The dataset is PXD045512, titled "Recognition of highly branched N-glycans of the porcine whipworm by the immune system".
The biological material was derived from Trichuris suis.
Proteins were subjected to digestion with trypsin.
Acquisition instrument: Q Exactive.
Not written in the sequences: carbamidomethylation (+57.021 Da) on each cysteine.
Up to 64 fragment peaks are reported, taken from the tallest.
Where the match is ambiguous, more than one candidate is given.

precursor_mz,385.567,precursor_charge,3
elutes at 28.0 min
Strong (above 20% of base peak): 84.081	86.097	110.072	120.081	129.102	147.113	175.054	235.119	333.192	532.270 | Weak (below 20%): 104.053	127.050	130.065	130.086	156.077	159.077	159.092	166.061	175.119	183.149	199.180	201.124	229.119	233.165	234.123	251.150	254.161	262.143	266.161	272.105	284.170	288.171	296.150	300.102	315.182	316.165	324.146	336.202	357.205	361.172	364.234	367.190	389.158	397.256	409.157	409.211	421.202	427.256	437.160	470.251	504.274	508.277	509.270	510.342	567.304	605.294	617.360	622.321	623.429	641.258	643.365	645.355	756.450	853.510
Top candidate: RPMFLLIHK
Confidence: firm, 99%
Elemental formula: C55H91N15O10S
Share of listed intensity explained: 62%
Backbone bonds with an ion: 6 of 8
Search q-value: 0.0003
Organism: Trichuris suis
Residues whose order the peaks leave open: R1-P2, M3-F4
Labelled peaks:
147.113  y1
284.170  y2
397.256  y3
510.342  y4
623.429  y5
254.161  b2
532.270  b4
645.355  b5
129.102  y1-H2O
130.086  y1-NH3
266.161  y2-H2O
367.190  b3-H2O
853.510  b7-H2O
427.256  b7-H2O^2
357.205  a3
504.274  a4
617.360  a5
251.150  int. IH
364.234  int. LIH
84.081  imm K-NH3
86.097  imm L/I
104.053  imm M
110.072  imm H
120.081  imm F